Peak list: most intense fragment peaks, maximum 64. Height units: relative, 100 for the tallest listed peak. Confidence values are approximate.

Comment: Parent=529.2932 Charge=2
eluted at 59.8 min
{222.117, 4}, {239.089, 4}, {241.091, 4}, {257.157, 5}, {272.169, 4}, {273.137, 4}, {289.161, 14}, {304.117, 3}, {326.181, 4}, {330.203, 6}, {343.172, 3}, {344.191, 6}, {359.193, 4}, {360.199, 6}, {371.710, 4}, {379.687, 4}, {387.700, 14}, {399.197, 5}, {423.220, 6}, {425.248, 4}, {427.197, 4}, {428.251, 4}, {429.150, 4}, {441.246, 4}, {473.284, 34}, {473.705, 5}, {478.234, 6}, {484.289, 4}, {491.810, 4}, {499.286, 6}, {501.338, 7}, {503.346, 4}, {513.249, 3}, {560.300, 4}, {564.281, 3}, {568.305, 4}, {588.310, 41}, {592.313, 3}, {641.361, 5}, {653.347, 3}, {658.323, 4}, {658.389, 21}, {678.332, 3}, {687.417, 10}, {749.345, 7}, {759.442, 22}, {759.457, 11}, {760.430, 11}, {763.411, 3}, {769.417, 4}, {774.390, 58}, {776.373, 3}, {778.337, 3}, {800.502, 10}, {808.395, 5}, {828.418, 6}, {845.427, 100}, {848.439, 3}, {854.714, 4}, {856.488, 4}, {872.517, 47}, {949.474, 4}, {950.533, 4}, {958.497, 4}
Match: VLAWDLANR (confident)
Elemental formula: C48H76N14O13
Backbone bonds with an ion: 7 of 8
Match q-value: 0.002
Cleavage: one end was not made by the enzyme
Peak assignments:
{222.117, 4} <unknown>, {239.089, 4} <unknown>, {241.091, 4} <unknown>, {257.157, 5} <unknown>, {272.169, 4} <unknown>, {273.137, 4} <unknown>, {289.161, 14} <y2+>, {304.117, 3} <unknown>, {326.181, 4} <unknown>, {330.203, 6} <unknown>, {343.172, 3} <y3-NH3+>, {344.191, 6} <unknown>, {359.193, 4} <unknown>, {360.199, 6} <y3+>, {371.710, 4} <unknown>, {379.687, 4} <unknown>, {387.700, 14} <y6++>, {399.197, 5} <unknown>, {423.220, 6} <y7++>, {425.248, 4} <unknown>, {427.197, 4} <unknown>, {428.251, 4} <unknown>, {429.150, 4} <unknown>, {441.246, 4} <unknown>, {473.284, 34} <y4+>, {473.705, 5} <unknown>, {478.234, 6} <unknown>, {484.289, 4} <unknown>, {491.810, 4} <unknown>, {499.286, 6} <unknown>, {501.338, 7} <unknown>, {503.346, 4} <unknown>, {513.249, 3} <unknown>, {560.300, 4} <unknown>, {564.281, 3} <unknown>, {568.305, 4} <unknown>, {588.310, 41} <y5+>, {592.313, 3} <unknown>, {641.361, 5} <unknown>, {653.347, 3} <unknown>, {658.323, 4} <unknown>, {658.389, 21} <unknown>, {678.332, 3} <unknown>, {687.417, 10} <unknown>, {749.345, 7} <unknown>, {759.442, 22} <unknown>, {759.457, 11} <unknown>, {760.430, 11} <unknown>, {763.411, 3} <unknown>, {769.417, 4} <b7+>, {774.390, 58} <y6+>, {776.373, 3} <unknown>, {778.337, 3} <unknown>, {800.502, 10} <unknown>, {808.395, 5} <unknown>, {828.418, 6} <unknown>, {845.427, 100} <y7+>, {848.439, 3} <unknown>, {854.714, 4} <unknown>, {856.488, 4} <unknown>, {872.517, 47} <unknown>, {949.474, 4} <unknown>, {950.533, 4} <unknown>, {958.497, 4} <y8+>

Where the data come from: Source organism: Flavobacterium johnsoniae. Experimental condition: medium: CYE medium. The peptides result from digestion with trypsin. Instrument for these spectra: timsTOF Pro.